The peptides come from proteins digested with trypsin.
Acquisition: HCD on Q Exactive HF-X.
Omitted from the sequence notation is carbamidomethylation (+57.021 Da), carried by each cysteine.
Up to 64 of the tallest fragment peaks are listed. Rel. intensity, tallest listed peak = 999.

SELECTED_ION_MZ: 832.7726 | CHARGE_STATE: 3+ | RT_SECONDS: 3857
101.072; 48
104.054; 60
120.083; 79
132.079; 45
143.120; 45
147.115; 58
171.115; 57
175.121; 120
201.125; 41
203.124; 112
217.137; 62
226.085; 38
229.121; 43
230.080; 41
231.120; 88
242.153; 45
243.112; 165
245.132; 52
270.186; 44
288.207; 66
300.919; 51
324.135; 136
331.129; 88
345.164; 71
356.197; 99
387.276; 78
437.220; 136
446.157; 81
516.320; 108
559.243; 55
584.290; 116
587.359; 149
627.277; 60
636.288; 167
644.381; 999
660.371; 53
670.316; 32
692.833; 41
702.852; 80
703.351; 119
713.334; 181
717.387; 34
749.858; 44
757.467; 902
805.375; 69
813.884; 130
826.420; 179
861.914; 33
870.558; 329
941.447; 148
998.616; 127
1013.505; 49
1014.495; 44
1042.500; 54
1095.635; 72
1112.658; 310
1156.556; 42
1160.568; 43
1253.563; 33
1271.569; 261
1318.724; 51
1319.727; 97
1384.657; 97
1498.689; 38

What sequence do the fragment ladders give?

The 3+ precursor at m/z 832.7726 corresponds to a neutral mass of 2495.296 Da.

y series, read from the C-terminus, starting from water plus a proton (19.018):
y1 175.121: +156.103 = R
y2 288.207: +113.086 = L/I
y3 387.276: +99.069 = V
y4 516.320: +129.044 = E
y5 587.359: +71.039 = A
y6 644.381: +57.022 = G
y7 757.467: +113.086 = L/I
y8 870.558: +113.091 = L/I
y9 998.616: +128.058 = Q
y10 1112.658: +114.042 = N
From the end of the y ladder to the whole peptide (MH+): 1383.65 = an unresolved gap

In the b series, reading runs from the N-terminus and begins at a proton (1.007):
b? 324.135: +323.128 = possibly H + W (order not shown)
b? 437.220: +113.085 = L/I
b? 584.290: +147.070 = F
b? 713.334: +129.044 = E
b? 826.420: +113.086 = L/I
b? 941.447: +115.027 = D
b? 1042.500: +101.053 = T
b? 1271.569: +229.069 = possibly D + N (order not shown)
b? 1384.657: +113.088 = L/I
b? 1498.689: +114.032 = N

Partial sequence: <323.128>LFELDT<229.069>LNQLLGAEVLR. I and L are not distinguished.

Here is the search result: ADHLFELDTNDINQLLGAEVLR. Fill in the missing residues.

323.128 = ADH (calculated 323.123)
229.069 = ND (calculated 229.070)
Peptide mass: 2495.266 Da (calculated).

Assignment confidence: very strong
Annotated peaks: 101.072 immonium Q, 120.083 immonium F, 143.120 internal LG-CO, 171.115 internal LG, 175.121 y1, 201.125 internal LD-CO, 229.121 internal LD, 230.080 internal ND, 242.153 internal QL, 243.112 internal NQ, 288.207 y2, 324.135 b3, 331.129 internal DTN, 356.197 internal INQ, 387.276 y3, 437.220 b4, 446.157 internal DTND, 516.320 y4, 584.290 b5, 587.359 y5, 627.277 b11-H2O++, 636.288 b11++, 644.381 y6, 692.833 b12++, 713.334 b6, 749.858 b13++, 757.467 y7, 805.375 b14-NH3++, 813.884 b14++, 826.420 b7, 861.914 b15-NH3++, 870.558 y8, 941.447 b8, 998.616 y9, 1014.495 a9, 1042.500 b9, 1095.635 y10-NH3, 1112.658 y10, 1253.563 b11-H2O, 1271.569 b11, 1384.657 b12, 1498.689 b13